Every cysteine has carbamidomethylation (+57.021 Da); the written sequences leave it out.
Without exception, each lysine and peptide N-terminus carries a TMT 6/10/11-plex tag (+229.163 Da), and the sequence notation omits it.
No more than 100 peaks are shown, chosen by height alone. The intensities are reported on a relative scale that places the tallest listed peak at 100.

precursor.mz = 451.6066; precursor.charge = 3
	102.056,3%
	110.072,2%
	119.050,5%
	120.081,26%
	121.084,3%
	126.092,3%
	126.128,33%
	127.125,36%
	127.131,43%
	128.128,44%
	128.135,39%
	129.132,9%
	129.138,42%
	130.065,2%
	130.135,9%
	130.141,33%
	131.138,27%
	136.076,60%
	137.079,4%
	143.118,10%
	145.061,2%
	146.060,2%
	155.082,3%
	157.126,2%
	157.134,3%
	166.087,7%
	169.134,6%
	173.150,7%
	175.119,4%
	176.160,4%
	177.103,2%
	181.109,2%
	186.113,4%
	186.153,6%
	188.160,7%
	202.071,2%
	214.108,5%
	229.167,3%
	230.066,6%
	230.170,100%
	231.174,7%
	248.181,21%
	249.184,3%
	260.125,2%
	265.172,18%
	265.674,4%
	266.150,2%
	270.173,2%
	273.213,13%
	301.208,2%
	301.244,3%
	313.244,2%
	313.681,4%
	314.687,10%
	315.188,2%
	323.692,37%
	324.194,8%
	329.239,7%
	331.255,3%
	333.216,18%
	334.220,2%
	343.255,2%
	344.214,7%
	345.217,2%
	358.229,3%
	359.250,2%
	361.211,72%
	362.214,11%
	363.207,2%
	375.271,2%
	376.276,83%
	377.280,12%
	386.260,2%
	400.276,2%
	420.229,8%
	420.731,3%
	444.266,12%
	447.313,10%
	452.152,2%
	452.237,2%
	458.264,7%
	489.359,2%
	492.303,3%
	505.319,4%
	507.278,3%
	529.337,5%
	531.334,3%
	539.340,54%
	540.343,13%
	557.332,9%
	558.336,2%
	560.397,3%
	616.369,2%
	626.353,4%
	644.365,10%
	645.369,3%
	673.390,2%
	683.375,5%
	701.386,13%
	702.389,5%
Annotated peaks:
376.276  y1+
539.340  y2+
270.173  y2++
361.211  b1+
458.264  b2+
557.332  b3+
644.365  b4+
701.386  b5+
359.250  y1-NH3+
626.353  b4-H2O+
683.375  b5-H2O+
333.216  a1+
529.337  a3+
616.369  a4+
673.390  a5+
145.061  internal SG
136.076  immonium Y
230.170  intact tag
126.128  reporter
127.125  reporter
127.131  reporter
128.128  reporter
128.135  reporter
129.132  reporter
129.138  reporter
130.135  reporter
130.141  reporter
131.138  reporter
137.079  immonium Y isotope
231.174  intact tag isotope
334.220  a1+ isotope
362.214  b1+ isotope
377.280  y1+ isotope
540.343  y2+ isotope
558.336  b3+ isotope
645.369  b4+ isotope
702.389  b5+ isotope
First choice: MPVSGIYK
Chance of being right: 0.99
Molecular formula: C57[13C]8H107N11[15N]2O15S; Theoretical neutral mass: 1351.7939 Da; Mass error: +3.0 ppm; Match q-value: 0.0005; Residues whose order the peaks leave open: none

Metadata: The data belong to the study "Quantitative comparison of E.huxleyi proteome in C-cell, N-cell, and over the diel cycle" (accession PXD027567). The sample originates from Emiliania huxleyi. Protease: trypsin. Peptides were fragmented with HCD and the spectra were recorded on Q Exactive HF.